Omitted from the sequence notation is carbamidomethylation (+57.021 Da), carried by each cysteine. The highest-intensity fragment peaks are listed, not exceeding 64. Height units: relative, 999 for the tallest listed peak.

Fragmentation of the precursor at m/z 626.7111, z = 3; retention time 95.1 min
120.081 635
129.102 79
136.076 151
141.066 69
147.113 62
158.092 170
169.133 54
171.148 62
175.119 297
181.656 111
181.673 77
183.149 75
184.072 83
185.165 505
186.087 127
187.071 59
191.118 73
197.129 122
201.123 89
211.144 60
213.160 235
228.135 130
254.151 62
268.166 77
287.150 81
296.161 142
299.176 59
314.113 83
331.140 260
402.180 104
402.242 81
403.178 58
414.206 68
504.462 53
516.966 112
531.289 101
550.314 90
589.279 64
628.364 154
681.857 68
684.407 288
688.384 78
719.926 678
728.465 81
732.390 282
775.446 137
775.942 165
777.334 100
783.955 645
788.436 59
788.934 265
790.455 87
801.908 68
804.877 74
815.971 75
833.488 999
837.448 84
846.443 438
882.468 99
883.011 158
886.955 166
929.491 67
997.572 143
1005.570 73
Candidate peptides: {"IVVQALTRPGDIVLIDR": "99%"}
Molecular formula: C84H148N24O24
Precursor mass error: +0.9 ppm
Intensity explained: 45%
Bonds covered: 8 of 16
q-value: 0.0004
Species: Mycobacterium tuberculosis
Observed mass: 1877.111 Da
Order not shown by the fragments: L6-R8, P9-D11, I12-D16
Peak identities: y1 at 175.12, y6 at 728.47, y9 at 997.57, y12^2 at 684.41, y13^2 at 719.93, y14^2 at 783.96, y15^2 at 833.49, y16^2 at 883.01, b2 at 213.16, y1-NH3 at 158.09, y14-NH3^2 at 775.45, a2 at 185.17, VQ internal at 228.14, y14-NH3^2 isotope at 775.94

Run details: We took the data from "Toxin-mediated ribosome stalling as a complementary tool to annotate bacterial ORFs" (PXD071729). Source species: Mycobacterium tuberculosis H37Rv. Digestion: trypsin. Run on Orbitrap Eclipse.